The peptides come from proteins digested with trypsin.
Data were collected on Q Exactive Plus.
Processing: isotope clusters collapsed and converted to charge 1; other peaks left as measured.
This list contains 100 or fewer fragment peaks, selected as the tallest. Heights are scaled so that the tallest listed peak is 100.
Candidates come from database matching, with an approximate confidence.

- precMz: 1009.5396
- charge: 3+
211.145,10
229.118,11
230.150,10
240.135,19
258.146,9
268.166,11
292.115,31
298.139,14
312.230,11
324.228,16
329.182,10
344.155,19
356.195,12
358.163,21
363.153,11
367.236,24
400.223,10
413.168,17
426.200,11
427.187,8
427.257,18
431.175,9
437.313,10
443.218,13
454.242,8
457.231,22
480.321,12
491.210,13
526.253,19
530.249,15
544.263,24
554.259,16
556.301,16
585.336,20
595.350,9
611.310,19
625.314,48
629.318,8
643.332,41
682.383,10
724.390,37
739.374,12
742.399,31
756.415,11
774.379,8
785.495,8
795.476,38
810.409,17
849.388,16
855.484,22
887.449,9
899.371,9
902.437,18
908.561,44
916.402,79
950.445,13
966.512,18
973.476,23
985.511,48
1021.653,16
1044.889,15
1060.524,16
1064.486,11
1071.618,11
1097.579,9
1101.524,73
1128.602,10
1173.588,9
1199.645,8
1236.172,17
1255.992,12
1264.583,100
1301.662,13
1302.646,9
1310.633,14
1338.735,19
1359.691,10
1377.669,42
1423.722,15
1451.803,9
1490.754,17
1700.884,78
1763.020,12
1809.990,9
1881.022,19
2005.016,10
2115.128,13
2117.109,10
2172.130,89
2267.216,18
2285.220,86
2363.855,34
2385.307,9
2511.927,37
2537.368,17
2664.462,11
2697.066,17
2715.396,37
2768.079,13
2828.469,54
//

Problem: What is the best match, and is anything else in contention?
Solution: VVIDESVIGGQTKPLLIYGKPEAQQASGE (prob. 99%)

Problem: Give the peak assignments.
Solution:
1264.583: y12
2172.130: y21
2285.220: y22
916.402: y9
1700.884: y16
1101.524: y11
2828.469: y27
625.314: b6-18
1377.669: y13
643.332: b6
724.390: b7-18
2715.396: y26
742.399: b7
292.115: y3
457.231: int. VIDE
855.484: b8
358.163: int. IDE
344.155: int. GGQT
2267.216: y22-18
427.257: b4
1236.172: y24^2
1490.754: y14
556.301: b5
324.228: int. PLL
554.259: int. PEAQQ
298.139: int. PEA
491.210: y5
2115.128: y20
356.195: int. IGGQ
1763.020: b17
2664.462: b25
229.118: int. ID
312.230: b3
426.200: int. PEAQ
363.153: y4
230.150: int. TK
211.145: int. PL
437.313: int. PLLI
899.371: y9-17
1097.579: b11